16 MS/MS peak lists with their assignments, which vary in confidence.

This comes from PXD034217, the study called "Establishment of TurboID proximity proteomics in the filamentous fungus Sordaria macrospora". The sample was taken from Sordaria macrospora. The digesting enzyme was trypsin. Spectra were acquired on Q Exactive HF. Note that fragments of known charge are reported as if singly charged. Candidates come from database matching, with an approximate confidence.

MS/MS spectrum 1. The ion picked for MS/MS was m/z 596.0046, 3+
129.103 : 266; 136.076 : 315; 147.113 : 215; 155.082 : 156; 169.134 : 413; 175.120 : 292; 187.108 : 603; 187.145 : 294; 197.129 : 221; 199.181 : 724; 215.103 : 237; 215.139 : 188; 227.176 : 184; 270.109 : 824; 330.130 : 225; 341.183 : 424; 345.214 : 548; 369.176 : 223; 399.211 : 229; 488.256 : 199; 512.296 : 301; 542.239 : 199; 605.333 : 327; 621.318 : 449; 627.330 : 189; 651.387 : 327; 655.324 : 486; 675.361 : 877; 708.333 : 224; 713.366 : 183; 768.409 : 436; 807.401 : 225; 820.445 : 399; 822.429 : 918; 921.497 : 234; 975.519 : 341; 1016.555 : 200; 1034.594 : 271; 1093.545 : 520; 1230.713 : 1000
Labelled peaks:
* 129.10 = y1-18
* 147.11 = y1
* 199.18 = a2
* 227.18 = b2
* 330.13 = int(EEA)
* 621.32 = y5
* 651.39 = y12^2
* 1034.59 = y9
* 1230.71 = y11
ID: IIEEAPVTIAKPT[+27.9949]TFK
Probability correct: 0.20
Alternative assignments: IIEEAPVTIAKPTT[+27.9949]FK - 0.20; anything else - 0.60
Too few site-determining ions to place the modification firmly.
Observed mass: 1784.992 Da

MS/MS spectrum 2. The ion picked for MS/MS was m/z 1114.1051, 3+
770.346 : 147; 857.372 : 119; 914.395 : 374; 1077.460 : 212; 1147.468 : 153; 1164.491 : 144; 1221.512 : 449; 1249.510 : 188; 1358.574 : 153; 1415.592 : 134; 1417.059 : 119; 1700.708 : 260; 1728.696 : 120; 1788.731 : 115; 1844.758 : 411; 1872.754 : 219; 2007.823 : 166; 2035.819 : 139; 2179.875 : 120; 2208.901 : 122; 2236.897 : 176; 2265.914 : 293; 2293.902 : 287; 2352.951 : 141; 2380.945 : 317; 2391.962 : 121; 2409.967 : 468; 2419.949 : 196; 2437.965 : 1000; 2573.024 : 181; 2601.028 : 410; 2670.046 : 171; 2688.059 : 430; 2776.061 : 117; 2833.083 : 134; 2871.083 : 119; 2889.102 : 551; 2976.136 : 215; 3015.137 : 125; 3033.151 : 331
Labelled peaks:
* 770.35 = y8
* 857.37 = y9
* 914.40 = y10
* 1077.46 = y11
* 1147.47 = y27^2
* 1164.49 = y12
* 1221.51 = y13
* 1358.57 = y14
* 1415.59 = y15
* 1700.71 = y20
* 1844.76 = y22
* 2007.82 = y23
* 2179.88 = y25
* 2236.90 = y26
* 2293.90 = y27
* 2380.95 = y28
* 2419.95 = y29-18
* 2437.97 = y29
* 2601.03 = y30
* 2670.05 = y31-18
* 2688.06 = y31
* 2871.08 = b35-18
* 2889.10 = b35
* 2976.14 = y35
* 3033.15 = y36
ID: GSYGSGGSSYGSGGGS[+27.9949]YGSGGGGGGHGSYGSGSSSGGYR
Probability correct: 0.25
Alternative assignments: GSYGSGGSSYGSGGGSYGS[+27.9949]GGGGGGHGSYGSGSSSGGYR - 0.15; GSYGSGGSS[+27.9949]YGSGGGSYGSGGGGGGHGSYGSGSSSGGYR - 0.10; GSYGS[+27.9949]GGSSYGSGGGSYGSGGGGGGHGSYGSGSSSGGYR - 0.10; anything else - 0.40
Too few site-determining ions to place the modification firmly.
Observed mass: 3339.293 Da

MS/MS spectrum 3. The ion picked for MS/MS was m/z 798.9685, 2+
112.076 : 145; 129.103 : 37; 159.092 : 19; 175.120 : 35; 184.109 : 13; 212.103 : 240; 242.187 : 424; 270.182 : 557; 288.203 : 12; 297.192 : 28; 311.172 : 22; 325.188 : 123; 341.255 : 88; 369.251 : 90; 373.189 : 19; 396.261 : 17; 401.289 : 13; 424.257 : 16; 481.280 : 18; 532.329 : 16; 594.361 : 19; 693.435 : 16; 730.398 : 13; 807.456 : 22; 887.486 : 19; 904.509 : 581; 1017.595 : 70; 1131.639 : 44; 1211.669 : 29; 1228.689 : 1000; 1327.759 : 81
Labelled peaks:
* 129.10 = a1
* 175.12 = y1
* 184.11 = int(PN-28)
* 212.10 = int(PN)
* 242.19 = a2
* 270.18 = b2
* 288.20 = y2
* 311.17 = int(VPN)
* 325.19 = int(PNI)
* 341.26 = a3
* 369.25 = b3
* 373.19 = int(PFQ)
* 401.29 = y3
* 424.26 = int(LVPN)
* 532.33 = y4
* 693.44 = b6
* 730.40 = int(PFQMLL)
* 807.46 = y6
* 887.49 = y7-17
* 904.51 = y7
* 1017.60 = y8
* 1131.64 = y9
* 1211.67 = y10-17
* 1228.69 = y10
* 1327.76 = y11
ID: [+27.9949]-KLVPNIPFQMLLR
Probability correct: 0.45
Alternative assignments: K[+27.9949]LVPNIPFQMLLR - 0.40; anything else - 0.15
Too few site-determining ions to place the modification firmly.
From protein: Pyruvate carboxylase (SMACR_05967, A0A8S8ZUM7)
Protein positions: 605-617
Observed mass: 1595.922 Da

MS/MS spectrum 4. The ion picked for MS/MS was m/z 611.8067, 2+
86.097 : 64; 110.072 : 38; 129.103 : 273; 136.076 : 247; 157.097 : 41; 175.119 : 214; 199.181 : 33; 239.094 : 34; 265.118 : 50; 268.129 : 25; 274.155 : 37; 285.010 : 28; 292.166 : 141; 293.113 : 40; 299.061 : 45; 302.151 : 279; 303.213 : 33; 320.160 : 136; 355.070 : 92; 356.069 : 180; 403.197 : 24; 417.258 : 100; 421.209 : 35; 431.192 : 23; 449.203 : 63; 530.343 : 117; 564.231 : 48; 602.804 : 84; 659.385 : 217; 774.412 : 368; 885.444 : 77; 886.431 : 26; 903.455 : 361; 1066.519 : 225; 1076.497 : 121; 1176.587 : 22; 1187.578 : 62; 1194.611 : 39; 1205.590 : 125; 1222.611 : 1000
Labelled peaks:
* 86.10 = imm(L/I)
* 129.10 = a1
* 136.08 = imm(Y)
* 157.10 = b1
* 175.12 = y1
* 265.12 = int(YE-28)
* 292.17 = a2
* 293.11 = int(YE)
* 302.15 = b2-18
* 303.21 = y2
* 320.16 = b2
* 417.26 = y3
* 421.21 = a3
* 431.19 = b3-18
* 449.20 = b3
* 530.34 = y4
* 564.23 = b4
* 602.80 = precursor-18^2
* 659.39 = y5
* 774.41 = y6
* 885.44 = y7-18
* 886.43 = y7-17
* 903.46 = y7
* 1066.52 = y8
* 1222.61 = precursor
ID: [+27.9949]-KYEDEINKR
Probability correct: 0.65
Alternative assignments: K[+27.9949]YEDEINKR - 0.25
Too few site-determining ions to place the modification firmly.
Observed mass: 1221.599 Da

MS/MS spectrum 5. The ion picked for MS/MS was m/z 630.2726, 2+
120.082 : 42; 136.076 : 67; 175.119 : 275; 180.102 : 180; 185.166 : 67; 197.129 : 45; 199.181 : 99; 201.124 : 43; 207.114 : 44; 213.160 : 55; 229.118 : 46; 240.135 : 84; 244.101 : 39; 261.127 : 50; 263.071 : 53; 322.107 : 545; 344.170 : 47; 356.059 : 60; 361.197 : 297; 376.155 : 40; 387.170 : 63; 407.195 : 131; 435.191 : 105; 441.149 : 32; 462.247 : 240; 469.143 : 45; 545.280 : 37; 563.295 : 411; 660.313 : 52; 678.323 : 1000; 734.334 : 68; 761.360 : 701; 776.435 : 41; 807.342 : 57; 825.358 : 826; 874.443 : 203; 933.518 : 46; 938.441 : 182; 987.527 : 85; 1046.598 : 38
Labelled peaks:
* 175.12 = y1
* 261.13 = int(LM[+15.9949])
* 263.07 = int(M[+15.9949]D)
* 322.11 = b3
* 344.17 = y2-17
* 361.20 = y2
* 376.16 = int(LM[+15.9949]D)
* 407.20 = a4
* 435.19 = b4
* 462.25 = y3
* 545.28 = y4-18
* 563.30 = y4
* 660.31 = y5-18
* 678.32 = y5
* 761.36 = y6-64
* 807.34 = y6-18
* 825.36 = y6
* 874.44 = y7-64
* 938.44 = y7
* 987.53 = y8-64
ID: GC[+47.9847]LLM[+15.9949]DTTWR
Probability correct: 0.85
Alternative assignments: anything else - 0.15
Calculated mass: 1258.5322 Da
Explained intensity: 82%
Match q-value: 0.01
From protein: Pyruvate carboxylase (SMACR_05967, A0A8S8ZUM7)
Protein positions: 535-544
Observed mass: 1258.531 Da
Order not fixed by the main ion series: G1-L3

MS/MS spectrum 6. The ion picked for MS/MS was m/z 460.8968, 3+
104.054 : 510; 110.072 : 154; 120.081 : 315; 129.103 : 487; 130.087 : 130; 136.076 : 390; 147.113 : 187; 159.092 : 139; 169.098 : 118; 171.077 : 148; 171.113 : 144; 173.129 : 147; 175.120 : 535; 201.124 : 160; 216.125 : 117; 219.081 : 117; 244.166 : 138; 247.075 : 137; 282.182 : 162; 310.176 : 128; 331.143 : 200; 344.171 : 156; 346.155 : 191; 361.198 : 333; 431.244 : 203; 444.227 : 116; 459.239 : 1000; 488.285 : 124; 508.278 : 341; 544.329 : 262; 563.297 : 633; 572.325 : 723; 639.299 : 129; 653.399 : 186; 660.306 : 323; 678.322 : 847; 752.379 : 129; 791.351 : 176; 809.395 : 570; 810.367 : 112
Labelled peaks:
* 104.05 = imm(M)
* 159.09 = imm(W)
* 169.10 = b2-17
* 175.12 = y1
* 219.08 = int(MD-28)
* 247.08 = int(MD)
* 331.14 = int(GC[+57.0215]L)
* 344.17 = y2-17
* 346.16 = b3
* 361.20 = y2
* 431.24 = a4
* 444.23 = int(GC[+57.0215]LL)
* 459.24 = b4
* 544.33 = a5
* 563.30 = y4
* 572.33 = b5
* 660.31 = y5-18
* 678.32 = y5
* 791.35 = y6-18
ID: KGC[+57.0215]LLMDTTWR
Probability correct: 0.99
Alternative assignments: none
Calculated mass: 1379.6690 Da
Explained intensity: 60%
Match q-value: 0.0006
From protein: Pyruvate carboxylase (SMACR_05967, A0A8S8ZUM7)
Protein positions: 534-544
Observed mass: 1379.669 Da
Order not fixed by the main ion series: K1-C3

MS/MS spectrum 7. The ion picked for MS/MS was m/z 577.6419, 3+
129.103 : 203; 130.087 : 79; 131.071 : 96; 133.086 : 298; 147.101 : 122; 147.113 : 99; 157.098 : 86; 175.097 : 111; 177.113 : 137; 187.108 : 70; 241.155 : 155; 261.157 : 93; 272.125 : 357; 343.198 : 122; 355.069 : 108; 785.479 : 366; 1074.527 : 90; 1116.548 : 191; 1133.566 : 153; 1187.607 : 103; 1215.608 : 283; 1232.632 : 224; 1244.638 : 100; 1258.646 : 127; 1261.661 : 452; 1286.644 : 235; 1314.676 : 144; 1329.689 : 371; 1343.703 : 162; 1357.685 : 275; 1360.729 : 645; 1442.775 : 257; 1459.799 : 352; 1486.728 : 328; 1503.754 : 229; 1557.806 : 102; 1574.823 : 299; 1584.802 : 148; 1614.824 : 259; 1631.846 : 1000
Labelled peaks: no assignments
ID: not identified
Observed mass: 1729.904 Da

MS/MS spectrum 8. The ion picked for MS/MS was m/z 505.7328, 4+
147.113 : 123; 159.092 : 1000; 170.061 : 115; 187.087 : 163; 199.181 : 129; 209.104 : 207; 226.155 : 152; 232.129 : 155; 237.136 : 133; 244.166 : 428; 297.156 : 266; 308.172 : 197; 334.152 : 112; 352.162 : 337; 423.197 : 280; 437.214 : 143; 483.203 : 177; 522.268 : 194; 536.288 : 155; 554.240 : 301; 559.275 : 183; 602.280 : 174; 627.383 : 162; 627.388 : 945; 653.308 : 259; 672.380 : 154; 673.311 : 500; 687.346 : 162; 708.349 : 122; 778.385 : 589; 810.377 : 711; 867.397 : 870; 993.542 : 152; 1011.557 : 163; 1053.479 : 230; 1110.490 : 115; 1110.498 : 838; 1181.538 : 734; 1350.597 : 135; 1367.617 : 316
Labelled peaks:
* 147.11 = y1
* 159.09 = imm(W)
* 209.10 = int(HA)
* 226.16 = y2-18
* 237.14 = int(VH)
* 244.17 = y2
* 308.17 = int(VHA)
* 352.16 = int(DVH)
* 423.20 = int(DVHA)
* 483.20 = b4
* 554.24 = b5
* 602.28 = y5
* 653.31 = b6
* 673.31 = y6
* 810.38 = y7
* 867.40 = y8
* 1053.48 = y9
* 1110.50 = y10
* 1181.54 = y11
* 1350.60 = y12-17
* 1367.62 = y12
ID: MDVHAVWAGWGHAS[+27.9949]ENPK
Probability correct: 0.85
Alternative assignments: anything else - 0.15
Calculated mass: 2018.9057 Da
Explained intensity: 66%
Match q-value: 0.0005
From protein: Biotin carboxylase (SMACR_09567, A0A8S8ZG96)
Protein positions: 134-151
Observed mass: 2018.902 Da
Order not fixed by the main ion series: M1-H4, S14-N16

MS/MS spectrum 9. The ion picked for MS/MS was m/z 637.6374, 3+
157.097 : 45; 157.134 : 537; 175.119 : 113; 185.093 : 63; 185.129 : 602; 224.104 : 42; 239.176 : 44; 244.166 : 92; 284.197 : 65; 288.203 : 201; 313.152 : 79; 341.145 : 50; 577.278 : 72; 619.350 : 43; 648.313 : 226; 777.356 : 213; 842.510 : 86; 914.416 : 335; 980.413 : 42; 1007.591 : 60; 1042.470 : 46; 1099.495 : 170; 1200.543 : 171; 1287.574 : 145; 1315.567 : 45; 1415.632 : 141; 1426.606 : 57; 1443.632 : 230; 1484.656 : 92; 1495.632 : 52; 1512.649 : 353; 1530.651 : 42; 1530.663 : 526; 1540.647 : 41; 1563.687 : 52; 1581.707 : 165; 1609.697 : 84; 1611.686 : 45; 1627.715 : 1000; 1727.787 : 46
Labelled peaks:
* 157.13 = a2
* 175.12 = y1
* 185.13 = b2
* 284.20 = b3
* 288.20 = y2
* 341.15 = int(PS[+27.9949]GA)
* 577.28 = y4
* 648.31 = y5
* 777.36 = y6
* 914.42 = y7
* 1042.47 = y8
* 1099.50 = y9
* 1200.54 = y10
* 1287.57 = y11
* 1415.63 = y13
* 1512.65 = y14-18
* 1530.66 = y14
* 1609.70 = y15-18
* 1627.72 = y15
ID: AIVPS[+27.9949]GASTGQHEAC[+57.0215]ELR
Probability correct: 0.55
Alternative assignments: AIVPSGAS[+27.9949]TGQHEAC[+57.0215]ELR - 0.30; anything else - 0.15
Too few site-determining ions to place the modification firmly.
From protein: Enolase (SMACR_00379, A0A8S8ZQ61)
Protein positions: 33-50
Observed mass: 1909.890 Da

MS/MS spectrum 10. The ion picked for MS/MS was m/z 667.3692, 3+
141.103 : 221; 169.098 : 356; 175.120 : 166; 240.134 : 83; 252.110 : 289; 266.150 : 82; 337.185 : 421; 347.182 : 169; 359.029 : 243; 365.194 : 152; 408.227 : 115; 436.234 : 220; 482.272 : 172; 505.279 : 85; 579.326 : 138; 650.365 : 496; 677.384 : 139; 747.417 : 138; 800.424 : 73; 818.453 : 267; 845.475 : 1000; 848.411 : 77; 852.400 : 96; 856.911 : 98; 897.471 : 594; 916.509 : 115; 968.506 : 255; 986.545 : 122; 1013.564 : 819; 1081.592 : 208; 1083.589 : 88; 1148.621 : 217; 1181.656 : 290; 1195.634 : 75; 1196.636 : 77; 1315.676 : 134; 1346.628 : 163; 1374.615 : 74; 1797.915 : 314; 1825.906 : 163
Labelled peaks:
* 141.10 = int(AP-28)
* 169.10 = int(AP)
* 240.13 = int(APA)
* 266.15 = int(PAP)
* 337.19 = int(APAP)
* 408.23 = int(PAPAA)
* 482.27 = b5
* 505.28 = int(PAPAPA)
* 579.33 = b6
* 650.37 = b7
* 677.38 = y7
* 747.42 = b8
* 818.45 = b9
* 845.48 = y9
* 916.51 = y10
* 986.55 = b11
* 1013.56 = y11
* 1083.59 = b12
* 1181.66 = y13
ID: NKAPAPAPAPAPAPAAVATTSK via the M+1 peak
Probability correct: 0.90
Alternative assignments: none
Calculated mass: 1998.0898 Da
Explained intensity: 57%
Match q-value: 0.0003
From protein: General negative regulator of transcription subunit (SMACR_06280, A0A8S9A038)
Protein positions: 421-442
Observed mass: 1999.086 Da (M+1 peak)
Order not fixed by the main ion series: N1-A5, P10-A11, P14-A15, A16-K22

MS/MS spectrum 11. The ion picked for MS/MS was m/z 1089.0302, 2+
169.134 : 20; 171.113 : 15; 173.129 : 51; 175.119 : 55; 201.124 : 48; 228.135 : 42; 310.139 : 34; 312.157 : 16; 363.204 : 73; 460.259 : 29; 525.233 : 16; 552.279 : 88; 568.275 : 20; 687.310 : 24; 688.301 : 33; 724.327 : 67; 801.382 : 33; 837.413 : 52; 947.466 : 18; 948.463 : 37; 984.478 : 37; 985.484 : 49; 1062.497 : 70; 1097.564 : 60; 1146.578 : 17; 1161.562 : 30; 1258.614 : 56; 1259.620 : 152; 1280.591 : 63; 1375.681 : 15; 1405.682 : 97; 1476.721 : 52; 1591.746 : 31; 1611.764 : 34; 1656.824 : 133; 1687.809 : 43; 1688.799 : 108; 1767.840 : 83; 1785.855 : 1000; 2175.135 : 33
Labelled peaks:
* 171.11 = b2
* 175.12 = y1
* 228.14 = b3
* 310.14 = int(PPD)
* 552.28 = y4
* 724.33 = y6
* 801.38 = b8
* 837.41 = y7
* 984.48 = y8
* 985.48 = y8+i
* 1097.56 = y9
* 1591.75 = y13
* 1688.80 = y14
* 1767.84 = y15-18
* 1785.86 = y15
ID: IGGYPPDTN[+0.9840]YLFLGDYVDR via the M+1 peak
Probability correct: 0.85
Alternative assignments: anything else - 0.15
Calculated mass: 2175.0161 Da
Explained intensity: 60%
From protein: Serine/threonine-protein phosphatase (pp2Ac1, A0A8S8ZS45)
Protein positions: 71-89
Observed mass: 2176.046 Da (M+1 peak)
Order not fixed by the main ion series: I1-G2, D7-T8, N9-Y10, G14-D15, Y16-D18

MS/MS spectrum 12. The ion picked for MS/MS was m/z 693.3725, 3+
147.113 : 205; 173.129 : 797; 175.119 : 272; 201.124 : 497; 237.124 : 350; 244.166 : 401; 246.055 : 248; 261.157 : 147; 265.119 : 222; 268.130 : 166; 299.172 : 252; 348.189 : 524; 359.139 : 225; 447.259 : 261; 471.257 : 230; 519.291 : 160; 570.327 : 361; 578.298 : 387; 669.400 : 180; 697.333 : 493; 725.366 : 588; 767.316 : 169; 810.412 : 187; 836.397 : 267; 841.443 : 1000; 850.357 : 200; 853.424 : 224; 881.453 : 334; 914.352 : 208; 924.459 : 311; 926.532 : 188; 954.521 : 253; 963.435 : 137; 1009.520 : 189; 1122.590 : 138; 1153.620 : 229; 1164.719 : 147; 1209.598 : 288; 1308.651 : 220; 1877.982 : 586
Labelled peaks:
* 147.11 = y1
* 173.13 = a2
* 201.12 = b2
* 261.16 = y2
* 348.19 = y3
* 447.26 = y4
* 471.26 = int(PTSK[+57.0215])
* 570.33 = int(PTSK[+57.0215]V)
* 578.30 = y5
* 725.37 = y6
* 836.40 = y7-17
* 853.42 = y7
* 924.46 = y8
* 926.53 = b9
* 1209.60 = y11
* 1877.98 = y17
ID: VTPTSK[+57.0215]VVGDLAQFMVSNK
Probability correct: 0.60
Alternative assignments: [+57.0215]-VTPTSKVVGDLAQFMVSNK - 0.05; anything else - 0.35
Too few site-determining ions to place the modification firmly.
Observed mass: 2077.096 Da

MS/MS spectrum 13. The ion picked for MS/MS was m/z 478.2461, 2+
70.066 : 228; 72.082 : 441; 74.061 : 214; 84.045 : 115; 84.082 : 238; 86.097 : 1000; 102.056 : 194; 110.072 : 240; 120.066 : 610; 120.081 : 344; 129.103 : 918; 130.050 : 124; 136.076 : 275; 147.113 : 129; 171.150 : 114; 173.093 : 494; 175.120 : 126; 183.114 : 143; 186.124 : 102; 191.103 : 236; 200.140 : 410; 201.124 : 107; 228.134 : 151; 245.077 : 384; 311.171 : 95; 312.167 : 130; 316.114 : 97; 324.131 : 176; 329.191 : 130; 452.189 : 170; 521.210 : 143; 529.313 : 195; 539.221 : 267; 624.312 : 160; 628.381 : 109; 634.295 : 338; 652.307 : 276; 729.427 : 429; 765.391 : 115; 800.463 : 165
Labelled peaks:
* 74.06 = imm(T)
* 84.05 = imm(Q-17)
* 86.10 = imm(L/I)
* 102.06 = y1-18
* 110.07 = imm(H)
* 120.07 = y1
* 173.09 = y2-18
* 183.11 = int(SL-18)
* 191.10 = y2
* 201.12 = int(SL)
* 324.13 = b3
* 452.19 = b4
* 521.21 = b5-18
* 539.22 = b5
* 624.31 = a6
* 634.30 = b6-18
* 652.31 = b6
* 765.39 = b7
ID: DAHQSLLAT
Probability correct: 0.99
Alternative assignments: none
Calculated mass: 954.4771 Da
Explained intensity: 48%
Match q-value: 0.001
From protein: Pyruvate carboxylase (SMACR_05967, A0A8S8ZUM7)
Protein positions: 545-553
Observed mass: 954.478 Da
Order not fixed by the main ion series: D1-H3

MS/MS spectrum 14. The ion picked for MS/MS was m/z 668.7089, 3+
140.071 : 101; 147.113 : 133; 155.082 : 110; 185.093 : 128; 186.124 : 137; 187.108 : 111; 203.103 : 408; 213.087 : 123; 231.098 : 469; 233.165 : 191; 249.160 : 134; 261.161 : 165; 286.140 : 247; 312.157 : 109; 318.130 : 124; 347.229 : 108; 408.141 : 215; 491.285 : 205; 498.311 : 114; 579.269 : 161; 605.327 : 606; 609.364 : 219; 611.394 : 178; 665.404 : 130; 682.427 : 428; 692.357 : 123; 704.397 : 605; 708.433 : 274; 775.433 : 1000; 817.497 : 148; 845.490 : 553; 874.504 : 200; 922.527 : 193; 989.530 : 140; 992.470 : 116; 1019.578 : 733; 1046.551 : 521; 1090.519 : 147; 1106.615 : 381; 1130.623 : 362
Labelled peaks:
* 147.11 = y1
* 286.14 = int(LGD)
* 347.23 = y3
* 491.29 = y5
* 605.33 = y6
* 611.39 = b5
* 665.40 = b6-17
* 682.43 = b6
* 704.40 = y7
* 775.43 = y8
* 817.50 = a7
* 845.49 = b7
* 874.50 = y9
* 989.53 = y10
* 1046.55 = y11
* 1130.62 = b10
ID: AQK[+57.0215]LLAYLGDVAVNGSSIK
Probability correct: 0.40
Alternative assignments: [+57.0215]-AQKLLAYLGDVAVNGSSIK - 0.30; anything else - 0.30
Too few site-determining ions to place the modification firmly.
Observed mass: 2003.105 Da

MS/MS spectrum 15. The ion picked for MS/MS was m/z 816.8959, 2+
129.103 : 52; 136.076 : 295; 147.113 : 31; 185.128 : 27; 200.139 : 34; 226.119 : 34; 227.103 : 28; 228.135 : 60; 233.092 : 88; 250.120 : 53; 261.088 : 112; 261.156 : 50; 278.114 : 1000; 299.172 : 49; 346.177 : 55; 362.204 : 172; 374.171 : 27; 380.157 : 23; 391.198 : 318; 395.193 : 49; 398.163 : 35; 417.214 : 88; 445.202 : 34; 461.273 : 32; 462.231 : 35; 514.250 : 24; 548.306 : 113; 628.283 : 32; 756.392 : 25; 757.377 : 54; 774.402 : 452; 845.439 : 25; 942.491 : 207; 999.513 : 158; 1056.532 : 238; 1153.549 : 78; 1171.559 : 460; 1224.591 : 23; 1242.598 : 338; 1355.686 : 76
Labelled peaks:
* 129.10 = y1-18
* 136.08 = imm(Y)
* 147.11 = y1
* 185.13 = int(LA)
* 200.14 = int(NL-28)
* 226.12 = int(GPA)
* 227.10 = int(PE)
* 228.14 = int(NL)
* 250.12 = a2
* 261.09 = b2-17
* 261.16 = y2
* 278.11 = b2
* 299.17 = int(NLA)
* 362.20 = y3
* 374.17 = b3-17
* 391.20 = b3
* 395.19 = int(PAPE)
* 461.27 = y4
* 462.23 = b4
* 514.25 = int(PESVT)
* 548.31 = y5
* 756.39 = y7-18
* 757.38 = y7-17
* 774.40 = y7
* 845.44 = y8
* 942.49 = y9
* 999.51 = y10
* 1056.53 = y11
* 1153.55 = y12-18
* 1171.56 = y12
* 1224.59 = y13-18
* 1242.60 = y13
* 1355.69 = y14
ID: YNLAN[+0.9840]GGPAPESVTNK
Probability correct: 0.99
Alternative assignments: none
Calculated mass: 1631.7791 Da
Explained intensity: 93%
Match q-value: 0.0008
From protein: Phosphoglucomutase (SMACR_04221, A0A8S8ZTC5)
Protein positions: 128-143
Observed mass: 1631.777 Da
Order not fixed by the main ion series: Y1-N2, P10-E11

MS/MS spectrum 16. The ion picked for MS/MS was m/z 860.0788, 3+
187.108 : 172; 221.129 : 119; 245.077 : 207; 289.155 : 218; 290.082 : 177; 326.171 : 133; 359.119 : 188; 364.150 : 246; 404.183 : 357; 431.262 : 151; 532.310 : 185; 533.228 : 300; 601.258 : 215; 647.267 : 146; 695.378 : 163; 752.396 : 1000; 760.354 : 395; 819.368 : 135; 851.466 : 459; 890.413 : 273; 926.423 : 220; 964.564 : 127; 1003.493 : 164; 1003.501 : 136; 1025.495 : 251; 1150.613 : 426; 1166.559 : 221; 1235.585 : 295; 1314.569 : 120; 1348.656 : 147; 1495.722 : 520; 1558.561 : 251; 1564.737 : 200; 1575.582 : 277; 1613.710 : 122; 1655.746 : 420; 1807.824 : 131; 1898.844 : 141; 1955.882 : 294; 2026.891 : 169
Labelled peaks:
* 326.17 = int(DPL)
* 431.26 = y4
* 532.31 = y5
* 601.26 = b6
* 695.38 = y6
* 752.40 = y7
* 851.47 = y8
* 926.42 = b9
* 1025.50 = b10
* 1150.61 = y11
* 1166.56 = b22^2
* 1314.57 = b12
* 1613.71 = b15
ID: AKGDNDPLDVC[+57.0215]EIGELVGYTGQVK via the M+1 peak
Probability correct: 0.60
Alternative assignments: anything else - 0.40
Observed mass: 2577.215 Da (M+1 peak)